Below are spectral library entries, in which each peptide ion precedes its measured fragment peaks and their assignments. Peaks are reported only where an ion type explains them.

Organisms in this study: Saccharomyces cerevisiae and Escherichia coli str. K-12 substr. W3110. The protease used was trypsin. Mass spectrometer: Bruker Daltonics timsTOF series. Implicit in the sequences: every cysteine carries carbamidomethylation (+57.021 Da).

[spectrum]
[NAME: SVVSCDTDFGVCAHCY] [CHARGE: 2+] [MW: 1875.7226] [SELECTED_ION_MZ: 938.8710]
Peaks
(479.167,28.0) [y3]
(533.246,24.2) [b5]
(648.257,23.9) [b6]
(710.241,93.0) [y5]
(749.307,18.4) [b7]
(836.814,43.4) [y14-H2O++]
(866.332,100.0) [y7]
(1344.507,35.6) [y11]
(1504.512,32.1) [y12]
(1690.615,79.9) [y14]
Certainty: very strong